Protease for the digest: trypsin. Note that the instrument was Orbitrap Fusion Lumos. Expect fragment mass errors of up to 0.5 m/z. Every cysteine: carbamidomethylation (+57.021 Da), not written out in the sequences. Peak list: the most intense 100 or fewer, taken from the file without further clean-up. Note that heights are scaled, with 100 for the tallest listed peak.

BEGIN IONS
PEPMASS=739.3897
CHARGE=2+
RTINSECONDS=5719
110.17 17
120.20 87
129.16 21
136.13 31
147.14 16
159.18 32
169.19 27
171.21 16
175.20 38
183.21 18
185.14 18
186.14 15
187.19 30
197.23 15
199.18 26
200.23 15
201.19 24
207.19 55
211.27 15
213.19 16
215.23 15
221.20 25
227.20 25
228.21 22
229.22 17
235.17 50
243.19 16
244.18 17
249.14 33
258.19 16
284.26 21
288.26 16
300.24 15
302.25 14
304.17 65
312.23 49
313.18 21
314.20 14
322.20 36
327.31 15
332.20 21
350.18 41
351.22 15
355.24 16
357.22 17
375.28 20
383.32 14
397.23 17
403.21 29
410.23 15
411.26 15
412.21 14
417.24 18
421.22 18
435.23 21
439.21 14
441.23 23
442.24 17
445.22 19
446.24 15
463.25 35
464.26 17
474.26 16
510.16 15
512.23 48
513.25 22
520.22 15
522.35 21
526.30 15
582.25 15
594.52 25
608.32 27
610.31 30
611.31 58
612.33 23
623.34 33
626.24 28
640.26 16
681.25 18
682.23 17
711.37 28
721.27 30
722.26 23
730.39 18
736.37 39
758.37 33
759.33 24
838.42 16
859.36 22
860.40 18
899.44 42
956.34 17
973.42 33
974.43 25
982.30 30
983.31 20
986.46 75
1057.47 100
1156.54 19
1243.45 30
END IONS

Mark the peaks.
175.20 y_1, 288.26 y_2, 522.35 y_4, 623.34 y_5, 736.37 y_6, 899.44 y_7, 986.46 y_8, 1057.47 y_9, 1156.54 y_10, 1243.45 y_11, 235.17 b_2, 322.20 b_3, 421.22 b_4, 956.34 b_9, 304.17 b_3-H2O, 403.21 b_4-H2O, 474.26 b_5-H2O, 207.19 a_2, 730.39 prec-H2O^2, 120.20 imm(F), 136.13 imm(Y)

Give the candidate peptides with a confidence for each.
SFSVASYLTYALR [secure, 99%]

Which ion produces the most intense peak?
The peak at m/z 1057.47 comes from y_9, that is, the last 9 residues (ASYLTYALR), charge 1+.

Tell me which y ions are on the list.
y1, y2, y4, y5, y6, y7, y8, y9, y10 and y11.

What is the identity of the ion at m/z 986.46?
m/z 986.46 represents y_8, namely the last 8 residues (SYLTYALR), charge 1+.